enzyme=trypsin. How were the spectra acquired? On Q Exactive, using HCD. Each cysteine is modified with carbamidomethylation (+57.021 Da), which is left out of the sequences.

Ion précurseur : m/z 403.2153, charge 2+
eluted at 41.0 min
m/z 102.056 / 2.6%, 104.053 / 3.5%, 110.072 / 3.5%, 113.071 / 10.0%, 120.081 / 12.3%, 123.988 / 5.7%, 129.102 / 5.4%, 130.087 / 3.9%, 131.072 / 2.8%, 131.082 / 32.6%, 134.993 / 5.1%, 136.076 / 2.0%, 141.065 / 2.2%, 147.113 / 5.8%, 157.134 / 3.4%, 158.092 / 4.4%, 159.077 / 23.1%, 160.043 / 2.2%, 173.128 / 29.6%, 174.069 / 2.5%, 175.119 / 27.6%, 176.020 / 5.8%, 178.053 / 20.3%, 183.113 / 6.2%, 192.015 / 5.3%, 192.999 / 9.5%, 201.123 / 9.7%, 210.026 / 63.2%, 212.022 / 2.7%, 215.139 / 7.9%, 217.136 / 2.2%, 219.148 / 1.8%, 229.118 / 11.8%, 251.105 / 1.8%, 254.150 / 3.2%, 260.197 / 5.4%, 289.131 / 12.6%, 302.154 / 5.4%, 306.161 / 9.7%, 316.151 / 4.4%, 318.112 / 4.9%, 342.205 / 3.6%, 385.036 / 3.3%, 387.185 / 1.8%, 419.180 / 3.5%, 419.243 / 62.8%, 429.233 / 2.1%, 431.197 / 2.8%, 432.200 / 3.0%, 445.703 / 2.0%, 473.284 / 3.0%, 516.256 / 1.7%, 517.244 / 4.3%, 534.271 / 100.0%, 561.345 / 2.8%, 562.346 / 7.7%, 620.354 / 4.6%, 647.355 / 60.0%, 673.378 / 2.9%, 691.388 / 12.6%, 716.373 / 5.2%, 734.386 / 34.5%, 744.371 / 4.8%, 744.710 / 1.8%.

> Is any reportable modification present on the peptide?
No modifications to list.

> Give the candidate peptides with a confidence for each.
ASLDLMR [99%]

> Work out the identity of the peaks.
104.053 [Imm-M]; 131.082 [a2]; 141.065 [b2-H2O]; 158.092 [y1-NH3]; 159.077 [b2]; 173.128 [SL-CO internal]; 175.119 [y1]; 183.113 [SL-H2O internal]; 201.123 [SL internal]; 229.118 [LD internal]; 254.150 [b3-H2O]; 289.131 [y2-NH3]; 306.161 [y2]; 316.151 [SLD internal]; 342.205 [LDL internal]; 387.185 [b4]; 419.243 [y3]; 429.233 [SLDL internal]; 516.256 [y4-H2O]; 517.244 [y4-NH3]; 534.271 [y4]; 647.355 [y5]; 716.373 [y6-H2O]; 734.386 [y6]